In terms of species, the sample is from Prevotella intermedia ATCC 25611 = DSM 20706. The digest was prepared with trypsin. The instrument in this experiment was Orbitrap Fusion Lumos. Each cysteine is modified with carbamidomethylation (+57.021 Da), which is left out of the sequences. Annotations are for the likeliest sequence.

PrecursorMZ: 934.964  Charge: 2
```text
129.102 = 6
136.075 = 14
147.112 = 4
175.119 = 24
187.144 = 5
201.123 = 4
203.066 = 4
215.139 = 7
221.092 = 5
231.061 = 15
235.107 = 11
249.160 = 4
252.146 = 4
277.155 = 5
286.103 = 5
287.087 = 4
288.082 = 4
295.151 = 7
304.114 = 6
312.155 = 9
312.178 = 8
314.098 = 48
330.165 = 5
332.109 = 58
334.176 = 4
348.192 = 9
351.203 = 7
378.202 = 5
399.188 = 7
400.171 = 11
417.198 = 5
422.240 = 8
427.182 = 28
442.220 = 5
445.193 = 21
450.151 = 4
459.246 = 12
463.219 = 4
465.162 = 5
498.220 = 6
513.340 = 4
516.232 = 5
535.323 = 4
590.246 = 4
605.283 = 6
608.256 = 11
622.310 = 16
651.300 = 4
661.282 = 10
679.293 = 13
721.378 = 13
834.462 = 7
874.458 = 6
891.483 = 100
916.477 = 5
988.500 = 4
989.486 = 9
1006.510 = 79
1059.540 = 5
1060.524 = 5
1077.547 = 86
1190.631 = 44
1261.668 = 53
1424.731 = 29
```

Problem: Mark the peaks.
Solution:
175.119: y1 +R
312.178: y2 +H
459.246: y3 +F
622.310: y4 +Y
721.378: y5 +V
834.462: y6 +I
891.483: y7 +G
1006.510: y8 +N(deam)
1077.547: y9 +A
1190.631: y10 +L
1261.668: y11 +A
1424.731: y12 +Y
231.061: b2 +DD
332.109: b3 +T
445.193: b4 +L
608.256: b5 +Y
679.293: b6 +A
295.151: y2-NH3
442.220: y3-NH3
605.283: y4-NH3
874.458: y7-NH3
989.486: y8-NH3
1060.524: y9-NH3
314.098: b3-H2O
427.182: b4-H2O
590.246: b5-H2O
661.282: b6-H2O
203.066: a2
304.114: a3
417.198: a4
651.300: a6
187.144: TL-CO internal
215.139: TL internal
235.107: YA internal
249.160: LY-CO internal
277.155: LY internal
312.155: DTL-H2O internal
330.165: DTL internal
348.192: LYA internal
378.202: TLY internal
136.075: imm(Y)

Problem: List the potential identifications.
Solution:
1) DDTLYALAN(deam)GIVYFHR - almost certain

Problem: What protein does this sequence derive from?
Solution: Large ribosomal subunit protein bL27 (rpmA, A0A0H5B463), residues 56 to 71.

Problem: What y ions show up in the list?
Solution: y1, y2, y3, y4, y5, y6, y7, y8, y9, y10, y11 and y12.

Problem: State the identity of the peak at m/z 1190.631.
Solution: m/z 1190.631 corresponds to y10, i.e. the last 10 residues (LANGIVYFHR), charge 1+.